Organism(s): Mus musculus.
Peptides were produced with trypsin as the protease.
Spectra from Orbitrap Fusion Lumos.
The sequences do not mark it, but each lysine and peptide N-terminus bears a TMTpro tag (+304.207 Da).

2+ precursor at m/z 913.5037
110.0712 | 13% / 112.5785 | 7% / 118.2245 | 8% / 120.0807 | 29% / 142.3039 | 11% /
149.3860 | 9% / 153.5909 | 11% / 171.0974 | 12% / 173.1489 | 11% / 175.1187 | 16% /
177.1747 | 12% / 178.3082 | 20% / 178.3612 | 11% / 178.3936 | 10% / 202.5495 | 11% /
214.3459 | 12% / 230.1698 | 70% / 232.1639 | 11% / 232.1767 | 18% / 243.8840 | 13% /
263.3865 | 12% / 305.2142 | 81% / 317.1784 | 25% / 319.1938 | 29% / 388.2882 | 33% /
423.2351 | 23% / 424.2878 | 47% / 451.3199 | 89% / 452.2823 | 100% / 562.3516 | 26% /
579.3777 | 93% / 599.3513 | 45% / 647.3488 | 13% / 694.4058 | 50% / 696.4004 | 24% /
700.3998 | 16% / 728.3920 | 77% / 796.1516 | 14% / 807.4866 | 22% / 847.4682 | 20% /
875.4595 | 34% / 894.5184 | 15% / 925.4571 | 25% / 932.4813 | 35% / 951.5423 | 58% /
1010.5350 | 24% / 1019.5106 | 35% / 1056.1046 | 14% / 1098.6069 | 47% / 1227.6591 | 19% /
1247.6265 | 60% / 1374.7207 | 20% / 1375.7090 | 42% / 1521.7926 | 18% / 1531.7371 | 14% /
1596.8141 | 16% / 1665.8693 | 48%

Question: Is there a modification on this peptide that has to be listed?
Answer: The answer is no.

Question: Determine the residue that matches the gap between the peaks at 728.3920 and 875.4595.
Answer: Gap of 147.0675 observed, consistent with residue mass 147.0684 for phenylalanine (F).

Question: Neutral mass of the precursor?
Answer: Multiplying (m/z − 1.00728) by 2 gives a neutral mass of 1824.993 Da.

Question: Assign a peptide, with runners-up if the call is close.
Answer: FFEFGSLDQK, probability 0.99

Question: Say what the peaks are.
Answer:
120.08 → F immonium
305.21 → cleaved tag
424.29 → a1
451.32 → y1
452.28 → b1
562.35 → y2-NH3
579.38 → y2
599.35 → b2
694.41 → y3
700.40 → a3
728.39 → b3
807.49 → y4
847.47 → a4
875.46 → b4
894.52 → y5
932.48 → b5
951.54 → y6
1019.51 → b6
1098.61 → y7
1227.66 → y8
1247.63 → b8
1374.72 → y9

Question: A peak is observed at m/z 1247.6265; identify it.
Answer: The ion observed at m/z 1247.6265 is b8. It represents the first 8 residues (FFEFGSLD), charge 1+.

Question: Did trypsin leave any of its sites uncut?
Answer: It has none.

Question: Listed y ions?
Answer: y1, y2, y3, y4, y5, y6, y7, y8 and y9.

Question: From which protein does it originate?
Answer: Pumilio homolog 2 (Pum2, Q80U58), residues 783 to 792.